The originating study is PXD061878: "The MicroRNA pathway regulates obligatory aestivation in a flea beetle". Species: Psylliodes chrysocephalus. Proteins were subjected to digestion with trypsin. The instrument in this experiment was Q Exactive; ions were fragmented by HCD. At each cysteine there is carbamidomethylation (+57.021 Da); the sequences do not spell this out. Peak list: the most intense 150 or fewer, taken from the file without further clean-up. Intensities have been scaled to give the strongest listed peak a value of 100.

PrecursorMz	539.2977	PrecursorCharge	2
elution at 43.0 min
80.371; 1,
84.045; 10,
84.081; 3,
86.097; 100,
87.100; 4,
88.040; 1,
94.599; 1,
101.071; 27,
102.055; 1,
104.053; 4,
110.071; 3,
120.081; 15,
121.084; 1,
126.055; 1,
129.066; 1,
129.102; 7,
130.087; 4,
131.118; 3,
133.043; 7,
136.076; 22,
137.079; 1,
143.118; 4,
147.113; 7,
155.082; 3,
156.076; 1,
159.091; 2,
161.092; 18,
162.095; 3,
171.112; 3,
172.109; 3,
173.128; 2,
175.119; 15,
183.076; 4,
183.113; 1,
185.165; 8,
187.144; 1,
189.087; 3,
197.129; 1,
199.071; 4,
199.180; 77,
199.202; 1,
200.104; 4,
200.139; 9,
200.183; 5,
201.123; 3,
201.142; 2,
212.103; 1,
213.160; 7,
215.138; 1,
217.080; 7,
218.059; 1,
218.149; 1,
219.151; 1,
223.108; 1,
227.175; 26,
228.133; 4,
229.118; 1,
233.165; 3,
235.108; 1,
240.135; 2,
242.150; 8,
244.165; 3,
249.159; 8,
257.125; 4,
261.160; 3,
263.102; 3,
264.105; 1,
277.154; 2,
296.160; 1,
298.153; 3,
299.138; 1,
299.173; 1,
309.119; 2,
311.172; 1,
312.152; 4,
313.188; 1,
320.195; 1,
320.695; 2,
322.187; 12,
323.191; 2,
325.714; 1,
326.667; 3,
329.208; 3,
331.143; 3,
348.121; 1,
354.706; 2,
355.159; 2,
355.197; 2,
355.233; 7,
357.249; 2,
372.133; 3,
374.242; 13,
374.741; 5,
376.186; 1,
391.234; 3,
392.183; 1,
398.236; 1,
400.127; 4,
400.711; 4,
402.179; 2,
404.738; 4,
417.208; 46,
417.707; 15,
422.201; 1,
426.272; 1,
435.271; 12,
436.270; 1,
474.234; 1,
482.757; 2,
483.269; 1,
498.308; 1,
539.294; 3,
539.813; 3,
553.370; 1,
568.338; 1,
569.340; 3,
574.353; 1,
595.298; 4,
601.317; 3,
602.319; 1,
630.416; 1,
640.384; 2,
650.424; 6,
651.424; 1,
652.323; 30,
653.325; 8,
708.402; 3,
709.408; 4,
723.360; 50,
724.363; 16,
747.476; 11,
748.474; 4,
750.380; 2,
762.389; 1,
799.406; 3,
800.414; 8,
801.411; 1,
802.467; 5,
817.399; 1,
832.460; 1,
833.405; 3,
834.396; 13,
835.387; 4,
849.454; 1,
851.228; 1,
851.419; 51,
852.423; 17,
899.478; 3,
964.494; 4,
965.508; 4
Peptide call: LLQAGCLFR
ID confidence: confident, 99%
Mods: only the fixed ones | Chemical formula: C48H80N14O12S | Calculated monoisotopic mass: 1076.5801 Da | Mass error: +0.7 ppm | Explained intensity: 58% | Bond coverage: 8 of 8 | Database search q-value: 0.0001 | Protein's organism: Psylliodes chrysocephalus | Residues whose order the peaks leave open: none
Matched peaks:
imm Q-NH3: 84.045
imm L/I: 86.097
imm L/I isotope: 87.100
imm Q: 101.071
imm F: 120.081
imm F isotope: 121.084
internal AG: 129.066
imm C(cam): 133.043
internal QA-CO: 172.109
y1: 175.119
a2: 199.180
internal QA: 200.104
internal GC: 218.059
b2: 227.175
internal LF-CO: 233.165
internal LQ: 242.150
internal QAG: 257.125
internal LF: 261.160
y4++: 298.153
internal LQA: 313.188
y2: 322.187
y2 isotope: 323.191
y5++: 326.667
internal GCL: 331.143
b3: 355.233
internal AGCL: 402.179
b4: 426.272
y3: 435.271
y3 isotope: 436.270
y8++: 482.757
p++: 539.294
y4: 595.298
y5: 652.323
y5 isotope: 653.325
y6: 723.360
y6 isotope: 724.363
y7-NH3: 834.396
y7: 851.419
y7 isotope: 852.423
y8: 964.494